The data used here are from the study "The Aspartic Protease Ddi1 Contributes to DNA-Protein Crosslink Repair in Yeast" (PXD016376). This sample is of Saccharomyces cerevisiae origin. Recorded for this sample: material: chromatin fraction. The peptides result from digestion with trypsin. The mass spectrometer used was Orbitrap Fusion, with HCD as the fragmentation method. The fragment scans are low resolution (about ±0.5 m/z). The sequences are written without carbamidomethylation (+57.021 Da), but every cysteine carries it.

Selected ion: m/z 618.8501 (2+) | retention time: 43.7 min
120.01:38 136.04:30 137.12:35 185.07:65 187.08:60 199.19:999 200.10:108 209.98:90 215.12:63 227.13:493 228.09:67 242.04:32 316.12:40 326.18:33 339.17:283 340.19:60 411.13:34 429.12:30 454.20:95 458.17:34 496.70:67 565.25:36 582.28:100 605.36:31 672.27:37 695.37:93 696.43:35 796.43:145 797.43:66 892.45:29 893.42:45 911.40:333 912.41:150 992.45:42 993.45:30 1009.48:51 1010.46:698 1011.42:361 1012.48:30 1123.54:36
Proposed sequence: LIVDTLQDPSK[Label:13C(6)15N(2)] (prob. 0.99)
PTMs: a heavy SILAC label on K11 | Chemical formula: C48[13C]6H93N11[15N]2O19 | Error: +0.3 ppm | Matched intensity: 82% | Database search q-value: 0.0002 | Source protein: [NU+] prion formation protein 1 (NEW1, Q08972) | Precursor neutral mass: 1235.686 Da
Ion assignments:
137.12  y1-H2O
199.19  a2
227.13  b2
242.04  y2
326.18  b3
339.17  y3
454.20  y4
496.70  y9-H2O++
565.25  y5-NH3
582.28  y5
695.37  y6
696.43  y6 13C
796.43  y7
797.43  y7 13C
893.42  y8-H2O
911.40  y8
912.41  y8 13C
992.45  y9-H2O
1010.46  y9
1011.42  y9 13C
1123.54  y10